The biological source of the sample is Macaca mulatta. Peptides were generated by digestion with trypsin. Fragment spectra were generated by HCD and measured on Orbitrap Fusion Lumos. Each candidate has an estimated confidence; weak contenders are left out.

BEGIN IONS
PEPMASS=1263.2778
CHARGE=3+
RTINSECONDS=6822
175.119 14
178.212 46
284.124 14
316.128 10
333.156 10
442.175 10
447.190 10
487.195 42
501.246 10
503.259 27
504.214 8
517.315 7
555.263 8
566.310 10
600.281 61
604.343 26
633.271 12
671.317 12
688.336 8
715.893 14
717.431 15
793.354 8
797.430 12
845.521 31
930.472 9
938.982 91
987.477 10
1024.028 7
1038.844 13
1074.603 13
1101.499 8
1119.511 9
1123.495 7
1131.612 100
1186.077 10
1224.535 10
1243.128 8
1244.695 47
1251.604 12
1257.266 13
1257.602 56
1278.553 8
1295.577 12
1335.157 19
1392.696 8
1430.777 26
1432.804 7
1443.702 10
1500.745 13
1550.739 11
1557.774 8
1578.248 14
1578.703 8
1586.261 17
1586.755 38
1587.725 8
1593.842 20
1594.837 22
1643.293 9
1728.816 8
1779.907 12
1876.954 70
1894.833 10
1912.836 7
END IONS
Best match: QGFGNIATNTDGKNYC[Carbamidomethyl]GLPGEYWLGNDKISQLTR (confidence 99%)
Modified residues: carbamidomethylation on C16
Error: +1.5 ppm
Share of listed intensity explained: 75%
Bonds covered: 18 of 33
Explained peaks:
ion	m/z
y1	175.119
int PGE	284.124
b3-NH3	316.128
b3	333.156
int PGEY	447.190
b5-NH3	487.195
b5	504.214
y4	517.315
y10++	566.310
b6-NH3	600.281
y5	604.343
int PGEYW	633.271
b7-NH3	671.317
b7	688.336
y12++	715.893
y6	717.431
y13++	797.430
y7	845.521
y16-NH3++	930.472
y16++	938.982
y18++	1024.028
y9	1074.603
b11-H2O	1101.499
b11	1119.511
y10	1131.612
y11	1244.695
prec-H2O+++	1257.266
prec-NH3+++	1257.602
y23++	1335.157
y12	1430.777
y27++	1550.739
y28++	1586.261
y28++ isotope	1586.755
y13	1593.842
y13 isotope	1594.837
y15	1779.907
y16	1876.954
b18-NH3	1894.833